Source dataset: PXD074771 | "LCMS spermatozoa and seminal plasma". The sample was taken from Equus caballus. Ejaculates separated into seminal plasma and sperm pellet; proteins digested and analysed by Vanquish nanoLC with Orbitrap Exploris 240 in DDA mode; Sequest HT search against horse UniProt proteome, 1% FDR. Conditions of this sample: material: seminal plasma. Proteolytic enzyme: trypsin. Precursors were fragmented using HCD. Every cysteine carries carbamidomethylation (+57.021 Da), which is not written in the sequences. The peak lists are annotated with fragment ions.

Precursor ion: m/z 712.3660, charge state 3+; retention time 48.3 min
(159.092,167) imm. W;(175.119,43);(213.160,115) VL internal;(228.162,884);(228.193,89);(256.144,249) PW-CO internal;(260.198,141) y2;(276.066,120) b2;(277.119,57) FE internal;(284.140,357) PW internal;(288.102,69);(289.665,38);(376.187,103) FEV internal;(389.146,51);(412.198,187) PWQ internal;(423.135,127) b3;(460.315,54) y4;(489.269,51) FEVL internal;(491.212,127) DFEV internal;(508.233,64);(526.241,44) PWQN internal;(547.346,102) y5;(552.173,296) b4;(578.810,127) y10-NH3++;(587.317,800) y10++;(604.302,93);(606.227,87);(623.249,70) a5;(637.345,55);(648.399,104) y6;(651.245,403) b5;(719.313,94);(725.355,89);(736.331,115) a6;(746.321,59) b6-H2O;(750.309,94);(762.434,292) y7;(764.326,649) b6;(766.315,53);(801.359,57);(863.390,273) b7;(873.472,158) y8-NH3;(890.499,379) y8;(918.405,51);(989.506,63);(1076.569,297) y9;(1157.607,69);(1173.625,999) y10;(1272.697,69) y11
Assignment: CDFEVLVVPWQNTSSLLK [0.99]
Mods: only the fixed ones
Chemical formula: C97H151N23O29S
Monoisotopic mass: 2134.0769 Da
Bond coverage: 14 of 17
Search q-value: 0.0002
Residues whose order the peaks leave open: C1-D2, S15-L16, L17-K18